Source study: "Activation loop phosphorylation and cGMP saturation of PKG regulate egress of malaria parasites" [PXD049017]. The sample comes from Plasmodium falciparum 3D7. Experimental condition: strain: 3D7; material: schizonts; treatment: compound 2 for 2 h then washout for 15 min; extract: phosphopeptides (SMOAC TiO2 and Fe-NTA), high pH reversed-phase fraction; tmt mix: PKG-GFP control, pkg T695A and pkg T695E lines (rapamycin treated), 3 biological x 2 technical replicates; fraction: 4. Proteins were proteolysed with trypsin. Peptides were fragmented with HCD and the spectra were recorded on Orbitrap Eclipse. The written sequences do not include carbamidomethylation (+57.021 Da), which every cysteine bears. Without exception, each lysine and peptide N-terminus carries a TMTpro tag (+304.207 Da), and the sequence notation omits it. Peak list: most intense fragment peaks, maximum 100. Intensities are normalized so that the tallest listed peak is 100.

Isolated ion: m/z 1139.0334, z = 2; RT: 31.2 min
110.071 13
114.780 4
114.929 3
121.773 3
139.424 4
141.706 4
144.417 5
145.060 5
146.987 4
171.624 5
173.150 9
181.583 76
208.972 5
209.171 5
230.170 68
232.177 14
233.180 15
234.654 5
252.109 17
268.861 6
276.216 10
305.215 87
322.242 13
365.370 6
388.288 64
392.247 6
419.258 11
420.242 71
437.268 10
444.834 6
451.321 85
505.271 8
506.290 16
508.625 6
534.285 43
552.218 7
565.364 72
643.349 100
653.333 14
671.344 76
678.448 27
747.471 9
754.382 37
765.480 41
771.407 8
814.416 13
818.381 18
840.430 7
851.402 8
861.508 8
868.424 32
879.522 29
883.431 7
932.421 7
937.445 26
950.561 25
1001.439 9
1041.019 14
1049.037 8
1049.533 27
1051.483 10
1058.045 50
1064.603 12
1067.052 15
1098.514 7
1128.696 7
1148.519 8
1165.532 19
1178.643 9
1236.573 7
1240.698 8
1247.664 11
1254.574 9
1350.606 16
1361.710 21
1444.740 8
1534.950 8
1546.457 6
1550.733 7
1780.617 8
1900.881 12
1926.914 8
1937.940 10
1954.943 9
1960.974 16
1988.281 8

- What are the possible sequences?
  - DNHM(+15.99)NS(+79.97)NNANSLNK (99%)

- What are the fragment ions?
  451.32 (y1) | 565.36 (y2) | 678.45 (y3) | 765.48 (y4) | 879.52 (y5) | 950.56 (y6) | 1064.60 (y7) | 1178.64 (y8) | 420.24 (b1) | 534.29 (b2) | 671.34 (b3) | 818.38 (b4) | 932.42 (b5) | 747.47 (y4-H2O) | 861.51 (y5-H2O) | 1247.66 (y9-H3PO4) | 1361.71 (y10-H3PO4) | 653.33 (b3-H2O) | 754.38 (b4-CH4SO) | 868.42 (b5-CH4SO) | 1001.44 (b6-H3PO4) | 392.25 (a1) | 506.29 (a2) | 643.35 (a3) | 252.11 (internal NH) | 110.07 (imm H) | 305.22 (cleaved tag)

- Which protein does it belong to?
  Homologous recombination OB-fold protein OB-fold domain-containing protein (PF3D7_0616600, C6KT07), residues 268 to 281.